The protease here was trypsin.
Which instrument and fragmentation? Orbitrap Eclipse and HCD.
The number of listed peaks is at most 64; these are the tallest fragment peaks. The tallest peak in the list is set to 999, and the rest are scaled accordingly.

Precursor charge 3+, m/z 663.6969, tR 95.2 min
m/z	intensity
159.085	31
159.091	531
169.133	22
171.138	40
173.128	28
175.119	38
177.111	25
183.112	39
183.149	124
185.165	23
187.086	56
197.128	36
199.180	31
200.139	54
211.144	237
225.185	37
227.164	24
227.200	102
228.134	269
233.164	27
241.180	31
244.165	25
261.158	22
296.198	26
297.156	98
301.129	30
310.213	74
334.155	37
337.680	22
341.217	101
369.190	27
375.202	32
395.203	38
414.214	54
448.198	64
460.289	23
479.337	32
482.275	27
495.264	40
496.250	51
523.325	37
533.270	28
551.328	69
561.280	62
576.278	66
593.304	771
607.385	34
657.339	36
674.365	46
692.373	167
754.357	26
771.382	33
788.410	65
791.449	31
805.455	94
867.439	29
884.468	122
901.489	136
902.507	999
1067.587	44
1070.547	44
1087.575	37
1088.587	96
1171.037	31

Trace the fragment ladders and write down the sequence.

Since the precursor at m/z 663.6969 has charge 3+, its neutral mass is 1988.069 Da.

Series: y; read from: C-terminus; start: water plus a proton (19.018):
y1 175.119: +156.101 = R
y3 395.203: +220.084 = a mass that would fit G + Y
y4 496.250: +101.047 = T
y5 593.304: +97.054 = P
y6 692.373: +99.069 = V
y7 805.455: +113.082 = L/I
y8 902.507: +97.052 = P
y9 1088.587: +186.080 = W
What is left from the last y ion to MH+: 900.49 = a gap that this step does not resolve

b ions in order from the N-terminus, measured from a proton (1.007):
b2 228.134: +227.127 = a mass that would fit A + R, or L/I + N, or Q + V
b3 341.217: +113.083 = L/I
b5 674.365: +333.148 = a mass that would fit F + W
b6 788.410: +114.045 = N
b7 901.489: +113.079 = L/I
b8 1087.575: +186.086 = W

Putting the steps together: [gap 227.127]L[gap 333.148]NLWPLVPT[gap 220.084]R. This is not a full sequence. Read L as L or I.

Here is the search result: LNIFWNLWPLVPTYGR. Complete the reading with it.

227.127 = LN (calculated 227.127)
333.148 = FW (calculated 333.148)
220.084 = YG (calculated 220.085)
Its calculated mass is 1988.067 Da, and the precursor gives 1988.069.

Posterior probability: 99%
Marked peaks: [(902.507, "y8"), (593.304, "y5"), (159.091, "imm W"), (228.134, "b2"), (211.144, "int(PL)"), (692.373, "y6"), (901.489, "b7"), (183.149, "int(PL-28)"), (884.468, "b7-17"), (341.217, "b3"), (297.156, "y5^2"), (1088.587, "y9"), (805.455, "y7"), (310.213, "int(PLV)"), (576.278, "y5-17"), (788.410, "b6"), (448.198, "int(FWN)"), (561.280, "int(NIFW)"), (414.214, "int(WNL)"), (200.139, "a2"), (496.250, "y4"), (674.365, "b5"), (1070.547, "b8-17"), (175.119, "y1"), (395.203, "y3"), (1087.575, "b8"), (334.155, "int(FW)"), (657.339, "b5-17"), (197.128, "int(VP)"), (771.382, "b6-17"), (375.202, "int(NIF)"), (301.129, "int(WN)"), (233.164, "int(IF-28)"), (261.158, "int(IF)"), (169.133, "int(VP-28)"), (337.680, "y6-18^2")]